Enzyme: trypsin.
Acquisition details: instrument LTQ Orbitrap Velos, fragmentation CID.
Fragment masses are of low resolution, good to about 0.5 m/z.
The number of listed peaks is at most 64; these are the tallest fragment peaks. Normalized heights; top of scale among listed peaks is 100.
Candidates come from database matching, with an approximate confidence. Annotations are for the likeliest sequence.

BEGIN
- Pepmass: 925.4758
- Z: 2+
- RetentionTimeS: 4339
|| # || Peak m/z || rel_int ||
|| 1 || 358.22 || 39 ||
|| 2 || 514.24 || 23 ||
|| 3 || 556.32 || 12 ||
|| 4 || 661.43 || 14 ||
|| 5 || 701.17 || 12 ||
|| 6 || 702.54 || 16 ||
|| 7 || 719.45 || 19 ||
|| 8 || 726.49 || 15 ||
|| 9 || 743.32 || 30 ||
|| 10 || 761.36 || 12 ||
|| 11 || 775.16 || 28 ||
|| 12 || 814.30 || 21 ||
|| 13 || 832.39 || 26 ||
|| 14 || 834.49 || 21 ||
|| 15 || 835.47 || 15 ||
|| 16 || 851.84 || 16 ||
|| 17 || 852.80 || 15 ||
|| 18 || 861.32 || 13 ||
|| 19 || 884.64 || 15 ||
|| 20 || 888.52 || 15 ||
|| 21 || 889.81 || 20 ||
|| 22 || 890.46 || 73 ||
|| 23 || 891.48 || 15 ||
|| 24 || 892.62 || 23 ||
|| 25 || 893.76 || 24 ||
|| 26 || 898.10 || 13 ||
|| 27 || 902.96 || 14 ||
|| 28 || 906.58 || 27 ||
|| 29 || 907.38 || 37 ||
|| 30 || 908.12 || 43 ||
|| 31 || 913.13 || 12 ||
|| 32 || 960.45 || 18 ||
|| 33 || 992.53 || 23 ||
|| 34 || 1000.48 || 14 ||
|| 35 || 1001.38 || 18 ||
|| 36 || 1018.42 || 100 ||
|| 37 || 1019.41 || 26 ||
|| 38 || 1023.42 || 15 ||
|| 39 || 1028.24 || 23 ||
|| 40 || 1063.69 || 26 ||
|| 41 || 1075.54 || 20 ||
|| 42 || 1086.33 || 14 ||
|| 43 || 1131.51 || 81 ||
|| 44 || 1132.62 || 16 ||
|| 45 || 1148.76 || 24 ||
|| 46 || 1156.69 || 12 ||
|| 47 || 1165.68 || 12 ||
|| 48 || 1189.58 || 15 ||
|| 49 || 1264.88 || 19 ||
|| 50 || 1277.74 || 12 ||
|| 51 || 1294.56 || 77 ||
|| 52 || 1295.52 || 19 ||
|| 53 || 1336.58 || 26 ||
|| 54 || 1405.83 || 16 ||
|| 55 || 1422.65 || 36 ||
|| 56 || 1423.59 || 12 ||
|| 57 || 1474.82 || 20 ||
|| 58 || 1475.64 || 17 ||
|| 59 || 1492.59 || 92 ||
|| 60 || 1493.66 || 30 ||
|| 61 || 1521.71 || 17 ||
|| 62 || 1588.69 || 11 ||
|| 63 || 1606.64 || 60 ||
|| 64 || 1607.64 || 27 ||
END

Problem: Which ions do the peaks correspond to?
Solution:
y3 358.22
y5 514.24
b6 556.32
y6 661.43
b7 719.45
y13 2+ 761.36
b8-H2O 814.30
b8 832.39
y16 2+ 889.81
y8 890.46
y8 iso1 891.48
b9 960.45
y9-NH3 1001.38
y9 1018.42
y9 iso1 1019.41
b10 1075.54
y10 1131.51
y10 iso1 1132.62
b11 1189.58
y11 1294.56
y11 iso1 1295.52
b12 1336.58
y12 1422.65
y12 iso1 1423.59
b14 1492.59
b14 iso1 1493.66
y13 1521.71
b15-H2O 1588.69
b15 1606.64
b15 iso1 1607.64

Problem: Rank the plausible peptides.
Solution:
1. AASVVQYLQDNFGVNPK - 0.99

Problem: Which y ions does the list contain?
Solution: y3, y5, y6, y8, y9, y10, y11, y12, y13 and y16.